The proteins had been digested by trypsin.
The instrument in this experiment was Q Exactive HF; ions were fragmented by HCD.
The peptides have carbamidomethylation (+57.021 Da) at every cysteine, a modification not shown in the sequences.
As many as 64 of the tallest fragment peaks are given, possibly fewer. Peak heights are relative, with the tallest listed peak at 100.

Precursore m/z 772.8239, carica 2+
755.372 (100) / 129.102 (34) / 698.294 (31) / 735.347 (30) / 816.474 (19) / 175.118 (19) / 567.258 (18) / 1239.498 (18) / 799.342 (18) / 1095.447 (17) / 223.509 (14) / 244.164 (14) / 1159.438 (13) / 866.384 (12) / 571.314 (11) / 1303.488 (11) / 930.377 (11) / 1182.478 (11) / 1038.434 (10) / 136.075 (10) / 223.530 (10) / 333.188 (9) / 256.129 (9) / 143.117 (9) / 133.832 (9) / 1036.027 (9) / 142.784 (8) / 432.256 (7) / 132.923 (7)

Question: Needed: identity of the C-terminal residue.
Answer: Arginine [R].

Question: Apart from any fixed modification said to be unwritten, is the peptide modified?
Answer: Yes. Reportable: oxidation on M13.

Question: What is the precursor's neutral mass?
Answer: From (m/z − 1.00728) × 2 we get 1543.633 Da.

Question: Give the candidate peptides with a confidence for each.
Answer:
- AGLGSGGDMTMSM(+15.99)TGR (confidence 90%)
- AGLGSGGDMTM(+15.99)SMTGR (confidence 10%)
Too few site-determining ions to place the modification firmly.

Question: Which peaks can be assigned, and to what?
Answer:
698.294 y6
735.347 y7-CH4SO
175.118 y1
567.258 y5
1239.498 y13-CH4SO
799.342 y7
1095.447 y11-CH4SO
1159.438 y11
866.384 y8-CH4SO
1303.488 y13
930.377 y8
1182.478 y12-CH4SO
1038.434 y10-CH4SO
333.188 y3

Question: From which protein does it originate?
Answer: Coiled-coil domain-containing protein 9 (Ccdc9, Q8VC31), residues 242 to 257.